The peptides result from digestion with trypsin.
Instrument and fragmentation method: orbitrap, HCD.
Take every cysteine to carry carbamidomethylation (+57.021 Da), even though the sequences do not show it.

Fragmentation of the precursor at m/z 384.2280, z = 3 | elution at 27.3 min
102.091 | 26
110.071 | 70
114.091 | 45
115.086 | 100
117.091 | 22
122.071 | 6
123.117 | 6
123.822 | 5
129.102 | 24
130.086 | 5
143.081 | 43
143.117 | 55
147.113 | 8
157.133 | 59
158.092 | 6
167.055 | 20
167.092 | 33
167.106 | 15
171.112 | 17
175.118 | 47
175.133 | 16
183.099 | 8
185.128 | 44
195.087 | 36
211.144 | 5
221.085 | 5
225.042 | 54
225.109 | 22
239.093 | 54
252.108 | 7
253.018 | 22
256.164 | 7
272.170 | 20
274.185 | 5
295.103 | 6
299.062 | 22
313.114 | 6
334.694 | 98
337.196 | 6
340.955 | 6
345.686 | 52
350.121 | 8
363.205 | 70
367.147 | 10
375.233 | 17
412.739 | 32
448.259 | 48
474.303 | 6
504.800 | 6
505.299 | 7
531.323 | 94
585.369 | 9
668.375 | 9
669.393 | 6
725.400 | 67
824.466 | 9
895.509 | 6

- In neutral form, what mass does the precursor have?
  The value is 1149.662 Da, the product of (m/z − 1.00728) and 3.

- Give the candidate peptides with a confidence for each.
  AAIAVGHGVTVR
Probability: 99%
Could also be: none found

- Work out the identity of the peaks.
  110.071: imm(H); 115.086: a2; 143.081: b2; 143.117: internal AV-CO; 157.133: internal AI-CO; 158.092: y1-NH3; 167.092: internal GH-CO; 171.112: internal AV; 175.118: y1; 185.128: internal AI; 195.087: internal GH; 252.108: internal GHG; 256.164: b3; 274.185: y2; 334.694: y6++; 363.205: y7++; 375.233: y3; 412.739: y8++; 448.259: y9++; 474.303: y4; 504.800: y10++; 505.299: y10++ isotope; 531.323: y5; 668.375: y6; 725.400: y7; 824.466: y8; 895.509: y9

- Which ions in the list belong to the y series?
  y1, y2, y3, y4, y5, y6, y7, y8, y9 and y10.

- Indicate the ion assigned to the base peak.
  That peak, m/z 115.086, is a2: the first 2 residues (AA), charge 1+, minus CO.

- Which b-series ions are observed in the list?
  b2 and b3.

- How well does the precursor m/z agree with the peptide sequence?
  The m/z should be 384.2279 in theory, so the error is +0.3 ppm.